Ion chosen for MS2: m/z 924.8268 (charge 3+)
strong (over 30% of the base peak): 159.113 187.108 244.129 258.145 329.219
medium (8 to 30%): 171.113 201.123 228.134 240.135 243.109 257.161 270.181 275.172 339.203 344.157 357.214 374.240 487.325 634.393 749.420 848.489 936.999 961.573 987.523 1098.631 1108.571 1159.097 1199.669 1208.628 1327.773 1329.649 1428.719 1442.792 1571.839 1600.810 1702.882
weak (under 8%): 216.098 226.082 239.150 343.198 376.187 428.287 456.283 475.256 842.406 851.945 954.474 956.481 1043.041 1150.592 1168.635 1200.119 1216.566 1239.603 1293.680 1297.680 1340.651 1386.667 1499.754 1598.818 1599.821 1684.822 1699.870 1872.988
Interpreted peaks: 275.172 [y_2 +QK], 374.240 [y_3 +V], 487.325 [y_4 +L], 634.393 [y_5 +F], 749.420 [y_6 +D], 848.489 [y_7 +V], 961.573 [y_8 +L], 1098.631 [y_9 +H], 1199.669 [y_10 +T], 1327.773 [y_11 +K], 1442.792 [y_12 +D], 1571.839 [y_13 +E], 1702.882 [y_14 +M], 851.945 [y_14++], 1872.988 [y_16 +GI], 936.999 [y_16++], 987.523 [y_17++ +T], 1108.571 [y_19++ +NQ], 1159.097 [y_20++ +T], 1208.628 [y_21++ +V], 1293.680 [y_23++ +GI], 187.108 [b_2 +SV], 244.129 [b_3 +G], 357.214 [b_4 +I], 456.283 [b_5 +V], 1200.119 [b_22++], 257.161 [y_2-H2O], 258.145 [y_2-NH3], 1043.041 [y_18-NH3++], 1150.592 [y_20-NH3++], 339.203 [b_4-H2O], 954.474 [b_18-NH3++], 159.113 [a_2], 329.219 [a_4], 428.287 [a_5], 171.113 [GI internal], 201.123 [VT internal], 216.098 [TN internal], 228.134 [VQ internal], 243.109 [NQ internal], 270.181 [VGI internal], 344.157 [TNQ internal], 376.187 [DFL internal], 475.256 [LVDF internal]
Sequences that fit:
1) SVGIVTNQTGIMEDKTHLVDFLVQK, very high
PTMs: none
Formula: C122H202N32O39S
Theoretical neutral mass: 2771.4528 Da
Error: +2.1 ppm
Matched intensity: 85%
Cleavages seen: 20 of 24
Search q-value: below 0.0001
From protein: Uncharacterized conserved protein UCP016719 (Fjoh_4806, A5FAG3)
Location: 37-61
Neutral mass: 2771.459 Da
Order taken from the database: S1-V2, N7-Q8, G10-I11, Q24-K25

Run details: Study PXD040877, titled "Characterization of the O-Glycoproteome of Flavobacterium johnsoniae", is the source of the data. Organism(s): Flavobacterium johnsoniae UW101. Conditions of this sample: strain: UW101; extract: SDS-PAGE gel bands, trypsin digest. The peptides result from digestion with trypsin. Instrument used: Orbitrap Fusion Lumos.